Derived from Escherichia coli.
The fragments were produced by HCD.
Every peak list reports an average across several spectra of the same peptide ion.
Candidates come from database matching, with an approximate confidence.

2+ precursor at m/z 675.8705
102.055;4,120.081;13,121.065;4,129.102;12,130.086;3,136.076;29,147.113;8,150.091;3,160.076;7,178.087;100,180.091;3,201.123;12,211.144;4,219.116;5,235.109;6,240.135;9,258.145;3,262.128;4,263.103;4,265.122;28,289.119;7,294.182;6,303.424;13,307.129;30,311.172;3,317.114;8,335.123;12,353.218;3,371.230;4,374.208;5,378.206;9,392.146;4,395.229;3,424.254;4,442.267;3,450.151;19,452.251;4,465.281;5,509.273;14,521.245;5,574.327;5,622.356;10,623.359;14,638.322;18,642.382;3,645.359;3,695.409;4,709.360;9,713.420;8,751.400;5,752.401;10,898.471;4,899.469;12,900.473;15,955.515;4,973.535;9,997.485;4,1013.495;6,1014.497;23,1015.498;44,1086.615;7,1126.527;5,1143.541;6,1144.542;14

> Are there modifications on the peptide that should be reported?
Yes. To report: oxidation on M11.

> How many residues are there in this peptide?
12 residues long.

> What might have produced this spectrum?
1. EKLASIAPYLM(+15.99)V: very strong, 99%

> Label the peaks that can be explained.
265.122  y2 +M(+15.99)V
378.206  y3 +L
638.322  y5 +PY
709.360  y6 +A
258.145  b2 +EK
371.230  b3 +L
442.267  b4 +A
642.382  b6 +SI
713.420  b7 +A
973.535  b9 +PY
1086.615  b10 +L
201.123  y2-CH4SO
574.327  y5-CH4SO
645.359  y6-CH4SO
240.135  b2-H2O
353.218  b3-H2O
424.254  b4-H2O
695.409  b7-H2O
102.055  a1
374.208  PYL internal
521.245  PYLM(+15.99) internal
136.076  immonium Y

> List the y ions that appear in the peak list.
y2, y3, y5 and y6.

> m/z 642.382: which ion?
That peak, m/z 642.382, is b6: the first 6 residues (EKLASI), charge 1+.

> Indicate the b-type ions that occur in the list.
b2, b3, b4, b6, b7, b9 and b10.